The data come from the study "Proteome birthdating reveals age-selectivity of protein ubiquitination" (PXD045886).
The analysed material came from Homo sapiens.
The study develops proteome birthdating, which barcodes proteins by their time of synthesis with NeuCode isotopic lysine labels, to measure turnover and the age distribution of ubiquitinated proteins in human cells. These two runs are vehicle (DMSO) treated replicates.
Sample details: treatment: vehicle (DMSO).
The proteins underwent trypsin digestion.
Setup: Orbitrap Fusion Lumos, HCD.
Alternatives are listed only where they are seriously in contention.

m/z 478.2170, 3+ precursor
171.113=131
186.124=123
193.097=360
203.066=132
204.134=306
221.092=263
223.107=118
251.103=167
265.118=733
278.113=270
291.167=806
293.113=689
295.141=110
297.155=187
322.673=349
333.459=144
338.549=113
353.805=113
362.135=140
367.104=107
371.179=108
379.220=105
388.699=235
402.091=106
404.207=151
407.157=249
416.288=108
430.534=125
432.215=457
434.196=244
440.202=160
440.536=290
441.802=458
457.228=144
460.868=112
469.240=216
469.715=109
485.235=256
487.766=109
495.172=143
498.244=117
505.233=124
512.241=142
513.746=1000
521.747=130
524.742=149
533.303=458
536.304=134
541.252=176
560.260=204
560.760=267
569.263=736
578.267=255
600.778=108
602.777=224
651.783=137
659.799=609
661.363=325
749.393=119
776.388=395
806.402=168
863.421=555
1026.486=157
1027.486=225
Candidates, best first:
* GGYEYSDQK(+114.04)SGK - secure, 99%
Modifications: a diglycine remnant of ubiquitin on K9; Formula: C60H89N17O24; Theoretical neutral mass: 1431.6266 Da; Matched intensity: 63%; Protein match: Matrix remodeling-associated protein 8 (MXRA8, Q9BRK3); Location: 368-379; Residues whose order the peaks leave open: G11-K12
Identified fragments:
* 186.124 = y2-H2O
* 193.097 = int GY-CO
* 203.066 = int SD
* 204.134 = y2
* 221.092 = int GY
* 223.107 = int YS-CO
* 251.103 = int YS
* 265.118 = int YE-CO
* 278.113 = b3
* 291.167 = y3
* 293.113 = int YE
* 322.673 = y5-NH3^2
* 388.699 = y6^2
* 407.157 = b4
* 432.215 = y7^2
* 440.202 = y10^3
* 495.172 = int EYSD
* 505.233 = y8-NH3^2
* 513.746 = y8^2
* 533.303 = y4
* 569.263 = y9-H2O^2
* 578.267 = y9^2
* 659.799 = y10^2
* 661.363 = y5
* 776.388 = y6
* 863.421 = y7
* 1026.486 = y8